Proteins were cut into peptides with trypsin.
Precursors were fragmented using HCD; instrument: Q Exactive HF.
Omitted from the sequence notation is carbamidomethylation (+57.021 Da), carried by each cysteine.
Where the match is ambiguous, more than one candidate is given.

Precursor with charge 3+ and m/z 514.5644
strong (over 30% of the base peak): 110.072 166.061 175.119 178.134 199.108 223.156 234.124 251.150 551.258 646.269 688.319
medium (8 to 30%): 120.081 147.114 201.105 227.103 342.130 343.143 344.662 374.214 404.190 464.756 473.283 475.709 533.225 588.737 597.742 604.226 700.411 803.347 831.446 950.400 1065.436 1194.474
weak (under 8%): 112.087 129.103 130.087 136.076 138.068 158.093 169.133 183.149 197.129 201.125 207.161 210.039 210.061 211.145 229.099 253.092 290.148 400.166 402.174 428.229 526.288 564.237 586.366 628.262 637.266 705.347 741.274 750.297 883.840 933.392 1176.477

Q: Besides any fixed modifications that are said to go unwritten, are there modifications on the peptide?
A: None.

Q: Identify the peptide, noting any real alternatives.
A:
  LHPEDFDHFNDR, probability 0.99

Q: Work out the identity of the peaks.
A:
Imm-H: 110.072
b2: 251.150
y1: 175.119
a2: 223.156
y5: 688.319
internal-PE-CO: 199.108
y4: 551.258
y10^2+: 646.269
internal-PED: 342.130
Imm-F: 120.081
y8: 1065.436
y9^2+: 597.742
internal-PE: 227.103
y8^2+: 533.225
y9: 1194.474
y3: 404.190
y5^2+: 344.662
y6: 803.347
y9-H2O^2+: 588.737
y7: 950.400
y7^2+: 475.709
internal-PEDFD: 604.226
y6^2+: 402.174
y9-H2O: 1176.477
Imm-R-NH3: 112.087
internal-DH: 253.092
y2: 290.148
y1-NH3: 158.093
y7-NH3: 933.392
y10-H2O^2+: 637.266

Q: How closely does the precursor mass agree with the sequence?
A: The theoretical value, m/z 514.5638, yields a relative error of +1.2 ppm.

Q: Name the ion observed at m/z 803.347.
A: Peak at m/z 803.347, assigned y6: the last 6 residues (DHFNDR), charge 1+.

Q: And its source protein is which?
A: NADH dehydrogenase [ubiquinone] 1 subunit C2 (nduc-2, Q9BL33, Caenorhabditis elegans), residues 105 to 116.

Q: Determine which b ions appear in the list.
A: b2.